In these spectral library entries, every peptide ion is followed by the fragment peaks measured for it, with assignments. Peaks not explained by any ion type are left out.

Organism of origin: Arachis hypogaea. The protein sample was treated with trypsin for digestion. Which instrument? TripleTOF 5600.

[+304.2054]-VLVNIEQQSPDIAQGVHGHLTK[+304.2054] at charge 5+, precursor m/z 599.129
110.072|176 "imm. H"
185.092|136 "internal SP"
195.088|151 "internal HG"
214.118|117 "internal VN"
257.124|62 "internal QQ"
376.288|118 "a1"
404.279|999 "b1"
451.317|248 "y1"
489.362|67 "a2"
498.794|74 "y6(2+)"
517.360|874 "b2"
552.364|270 "y2"
616.427|366 "b3"
665.443|94 "y3"
730.473|649 "b4"
732.924|67 "y11(2+)"
790.445|62 "y12(2+)"
802.502|94 "y4"
843.551|80 "b5"
859.532|169 "y5"
972.587|62 "b6"
1152.669|82 "y8"
1263.709|84 "y9-17"
1351.774|224 "y10"
1676.924|114 "y13"
Reliability: high, 99%

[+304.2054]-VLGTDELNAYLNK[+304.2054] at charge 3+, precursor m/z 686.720
136.079|834 "imm. Y"
305.213|380 "whole tag"
404.280|999 "b1"
451.312|562 "y1"
517.363|559 "b2"
565.365|438 "y2"
675.422|284 "b4"
678.435|297 "y3"
790.469|121 "b5"
841.511|154 "y4"
891.503|120 "a6"
919.510|564 "b6"
1032.574|165 "b7"
1217.689|170 "b9"
Reliability: high, 99%

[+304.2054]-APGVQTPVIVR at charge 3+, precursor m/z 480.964
101.071|35 "imm. Q"
127.086|29 "internal PG-28"
155.082|119 "internal PG"
157.096|22 "internal GV"
158.094|43 "y1-17"
169.134|184 "internal PV-28"
175.120|197 "y1"
185.166|68 "internal VI-28"
197.129|191 "internal PV"
213.161|56 "internal VI"
254.151|61 "internal PGV"
257.161|71 "y2-17"
274.187|65 "y2"
298.175|41 "internal TPV"
305.211|116 "whole tag"
310.213|97 "internal PVI"
348.252|74 "a1"
370.239|28 "y3-17"
376.247|999 "b1"
382.209|54 "internal PGVQ"
387.271|155 "y3"
473.295|23 "b2"
486.339|126 "y4"
530.320|564 "b3"
566.363|34 "y5-17"
583.392|56 "y5"
601.393|59 "a4"
629.389|126 "b4"
684.435|132 "y6"
794.500|32 "y7-18"
795.477|83 "y7-17"
812.503|148 "y7"
Reliability: high, 99%